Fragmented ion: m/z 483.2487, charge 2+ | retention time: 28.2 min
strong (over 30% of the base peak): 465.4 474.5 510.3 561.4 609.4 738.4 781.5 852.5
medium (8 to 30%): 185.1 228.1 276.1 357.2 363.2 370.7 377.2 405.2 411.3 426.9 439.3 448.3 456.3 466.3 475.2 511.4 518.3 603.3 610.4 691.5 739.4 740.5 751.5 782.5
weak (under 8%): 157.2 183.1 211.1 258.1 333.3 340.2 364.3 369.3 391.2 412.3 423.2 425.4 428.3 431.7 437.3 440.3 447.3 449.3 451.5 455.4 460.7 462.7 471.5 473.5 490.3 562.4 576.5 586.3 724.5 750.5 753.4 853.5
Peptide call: LNEVFSEK
Est. probability: 0.99
Competing matches: nothing close
Elemental formula: C43H68N10O15
Bond coverage: 6 of 7
Measured neutral mass: 964.483 Da
Peak identities: 211.1 b2-NH3; 228.1 b2; 258.1 y2-H2O; 276.1 y2; 340.2 b3-NH3; 357.2 b3; 363.2 y3; 364.3 y3 13C; 426.9 y7++; 428.3 a4; 439.3 b4-NH3; 440.3 b4-NH3 13C; 456.3 b4; 474.5 precursor-H2O++; 510.3 y4; 511.4 y4 13C; 586.3 b5-NH3; 603.3 b5; 609.4 y5; 610.4 y5 13C; 738.4 y6; 739.4 y6 13C; 852.5 y7; 853.5 y7 13C

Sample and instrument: Sample details: run type: fraction series; organism: Methanosaeta and Candidatus Velamenicoccus archaeovorus (enrichment culture); material: cells; medium: methanogenic medium with limonene as carbon source; fraction: gel slice 02. The protein sample was treated with trypsin for digestion. For these measurements the instrument was LTQ Orbitrap Velos and fragmentation was done by CID. MS2 resolution: low (0.5 m/z tolerance).